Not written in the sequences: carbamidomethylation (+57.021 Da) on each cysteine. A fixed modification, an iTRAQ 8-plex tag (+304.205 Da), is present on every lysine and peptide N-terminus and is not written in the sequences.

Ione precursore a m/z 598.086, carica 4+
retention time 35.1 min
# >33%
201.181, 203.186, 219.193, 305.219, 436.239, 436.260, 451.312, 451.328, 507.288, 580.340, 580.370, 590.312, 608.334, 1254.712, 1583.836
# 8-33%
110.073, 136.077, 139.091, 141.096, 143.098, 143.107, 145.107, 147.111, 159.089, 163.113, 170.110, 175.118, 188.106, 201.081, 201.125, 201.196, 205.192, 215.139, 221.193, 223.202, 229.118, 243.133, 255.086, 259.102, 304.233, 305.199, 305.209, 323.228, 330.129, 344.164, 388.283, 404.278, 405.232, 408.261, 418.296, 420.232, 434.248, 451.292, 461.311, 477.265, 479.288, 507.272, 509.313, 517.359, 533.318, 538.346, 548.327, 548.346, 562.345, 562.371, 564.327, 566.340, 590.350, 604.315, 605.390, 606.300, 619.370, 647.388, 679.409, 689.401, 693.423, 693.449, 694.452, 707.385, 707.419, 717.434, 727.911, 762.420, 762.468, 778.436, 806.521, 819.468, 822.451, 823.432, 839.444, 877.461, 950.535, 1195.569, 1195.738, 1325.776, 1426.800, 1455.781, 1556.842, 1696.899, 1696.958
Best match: MATVDKAEELLEK
Posterior probability: 99%
Chemical formula: C84[13C]21H181N24[15N]3O32S; Bond coverage: 12 of 12; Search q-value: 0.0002; Neutral mass: 2388.315 Da
Peaks accounted for: 451.31 [y1+], 580.37 [y2+], 693.45 [y3+], 806.52 [y4+], 436.26 [b1+], 507.29 [b2+], 608.33 [b3+], 707.42 [b4+], 822.45 [b5+], 1254.71 [b6+], 1325.78 [b7+], 727.91 [b8++], 1583.84 [b9+], 1696.96 [b10+], 562.35 [y2-H2O+], 590.31 [b3-H2O+], 689.40 [b4-H2O+], 619.37 [b6-NH3++], 408.26 [a1+], 479.29 [a2+], 580.34 [a3+], 679.41 [a4+], 330.13 [int AEE], 305.21 [intact tag]

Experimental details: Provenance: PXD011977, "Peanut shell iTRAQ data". Derived from Arachis hypogaea. Conditions of this sample: run type: fraction series; material: shell; extract: high-pH reversed-phase peptide fraction; itraq channels: mixed treatment conditions. Digestion was done with trypsin. Note that the instrument was TripleTOF 5600.